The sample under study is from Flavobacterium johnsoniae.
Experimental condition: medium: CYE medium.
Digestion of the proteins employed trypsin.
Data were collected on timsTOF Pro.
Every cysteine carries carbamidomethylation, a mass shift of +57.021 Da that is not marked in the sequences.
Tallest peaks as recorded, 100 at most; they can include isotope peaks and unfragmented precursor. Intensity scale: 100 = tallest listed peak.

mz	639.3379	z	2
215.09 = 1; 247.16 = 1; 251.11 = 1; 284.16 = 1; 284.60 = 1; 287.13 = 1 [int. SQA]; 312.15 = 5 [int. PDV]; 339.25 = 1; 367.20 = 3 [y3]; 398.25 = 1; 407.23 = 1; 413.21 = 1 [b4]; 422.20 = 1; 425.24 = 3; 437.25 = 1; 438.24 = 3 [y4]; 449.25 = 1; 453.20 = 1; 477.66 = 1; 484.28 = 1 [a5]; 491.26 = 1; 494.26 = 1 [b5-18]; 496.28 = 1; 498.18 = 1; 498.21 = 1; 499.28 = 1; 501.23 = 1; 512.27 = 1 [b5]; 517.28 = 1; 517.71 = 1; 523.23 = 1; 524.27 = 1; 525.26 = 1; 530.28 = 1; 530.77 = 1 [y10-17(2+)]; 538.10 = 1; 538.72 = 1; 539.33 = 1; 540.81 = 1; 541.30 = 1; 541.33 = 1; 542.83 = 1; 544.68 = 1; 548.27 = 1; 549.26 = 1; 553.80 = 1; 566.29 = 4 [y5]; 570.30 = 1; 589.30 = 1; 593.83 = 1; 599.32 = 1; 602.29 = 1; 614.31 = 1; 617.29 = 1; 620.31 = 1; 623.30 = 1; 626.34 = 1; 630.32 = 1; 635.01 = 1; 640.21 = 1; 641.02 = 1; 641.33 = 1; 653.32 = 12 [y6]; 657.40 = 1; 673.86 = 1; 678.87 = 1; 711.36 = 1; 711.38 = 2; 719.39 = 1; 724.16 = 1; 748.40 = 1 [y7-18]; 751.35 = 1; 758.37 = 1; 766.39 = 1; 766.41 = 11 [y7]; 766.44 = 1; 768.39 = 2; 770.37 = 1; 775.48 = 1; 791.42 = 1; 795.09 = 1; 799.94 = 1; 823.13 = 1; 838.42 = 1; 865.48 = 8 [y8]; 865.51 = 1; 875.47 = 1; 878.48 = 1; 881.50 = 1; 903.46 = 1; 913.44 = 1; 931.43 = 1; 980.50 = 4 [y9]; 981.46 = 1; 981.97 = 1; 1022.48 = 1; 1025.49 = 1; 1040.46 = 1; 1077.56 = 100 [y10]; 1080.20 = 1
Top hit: SIPDVLSQAGYK
ID confidence: 99%
Modified residues: none; Molecular formula: C57H92N14O19; Precursor error: -4.0 ppm; Share of listed intensity explained: 71%; Cleavages seen: 8 of 11; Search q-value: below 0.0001; Source protein: Phosphomannomutase (SAMN05444388_10393, A0A1M5KJH4); Protein positions: 242-253; Species: Flavobacterium johnsoniae; Observed mass: 1276.661 Da